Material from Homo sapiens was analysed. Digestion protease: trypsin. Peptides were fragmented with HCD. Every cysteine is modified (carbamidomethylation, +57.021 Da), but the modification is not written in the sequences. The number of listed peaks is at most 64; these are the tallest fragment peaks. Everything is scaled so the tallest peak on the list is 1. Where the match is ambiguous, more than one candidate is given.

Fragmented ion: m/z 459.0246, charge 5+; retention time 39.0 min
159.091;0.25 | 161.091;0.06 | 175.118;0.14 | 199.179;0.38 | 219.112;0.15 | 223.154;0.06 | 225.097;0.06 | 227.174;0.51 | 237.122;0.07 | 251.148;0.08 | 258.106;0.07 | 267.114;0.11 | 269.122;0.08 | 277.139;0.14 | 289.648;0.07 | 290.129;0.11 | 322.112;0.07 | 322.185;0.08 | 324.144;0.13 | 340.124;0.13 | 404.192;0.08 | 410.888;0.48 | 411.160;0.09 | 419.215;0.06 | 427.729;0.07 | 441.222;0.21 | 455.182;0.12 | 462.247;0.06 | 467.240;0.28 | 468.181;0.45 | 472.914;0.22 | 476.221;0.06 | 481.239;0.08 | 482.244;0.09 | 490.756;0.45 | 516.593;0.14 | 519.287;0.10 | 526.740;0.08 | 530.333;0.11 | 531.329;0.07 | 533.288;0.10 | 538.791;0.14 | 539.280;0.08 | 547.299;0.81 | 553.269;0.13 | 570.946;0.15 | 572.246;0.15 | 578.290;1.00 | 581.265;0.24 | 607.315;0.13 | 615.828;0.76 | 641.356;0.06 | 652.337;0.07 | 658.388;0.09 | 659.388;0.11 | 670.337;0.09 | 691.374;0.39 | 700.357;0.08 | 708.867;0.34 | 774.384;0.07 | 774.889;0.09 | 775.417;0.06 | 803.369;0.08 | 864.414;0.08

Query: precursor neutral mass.
The neutral mass is 2290.087 Da, from (m/z − 1.00728) × 5.

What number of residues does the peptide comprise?
Length: 19 residues.

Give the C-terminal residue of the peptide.
R, that is, arginine.

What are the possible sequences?
DSHAGLYMWHLVGHQRNNR
Certainty: 99%
Also possible: none close

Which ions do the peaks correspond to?
175.118 (y(1)), 441.222 (y(7)++), 490.756 (y(8)++), 547.299 (y(9)++), 615.828 (y(10)++), 410.888 (y(10)+++), 708.867 (y(11)++), 472.914 (y(11)+++), 774.384 (y(12)++), 516.593 (y(12)+++), 570.946 (y(13)+++), 340.124 (b(3)), 411.160 (b(4)), 468.181 (b(5)), 581.265 (b(6)), 670.337 (y(5)-NH3), 864.414 (y(7)-NH3), 482.244 (y(8)-NH3++), 538.791 (y(9)-NH3++), 607.315 (y(10)-NH3++), 700.357 (y(11)-NH3++), 322.112 (b(3)-H2O), 553.269 (a(6)), 223.154 (int(HL-CO)), 225.097 (int(SH)), 251.148 (int(HL)), 324.144 (int(WH)), 455.182 (int(MWH)), 159.091 (Imm-W), 774.889 (y(12)++ isotope)

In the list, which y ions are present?
y1, y7, y8, y9, y10, y11, y12 and y13.

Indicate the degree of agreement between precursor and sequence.
From the calculated m/z, 459.0258, an error of -2.6 ppm follows.

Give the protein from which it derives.
Secreted and transmembrane protein 1 (SECTM1, Q8WVN6), residues 109 to 127.

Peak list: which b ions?
b3, b4, b5 and b6.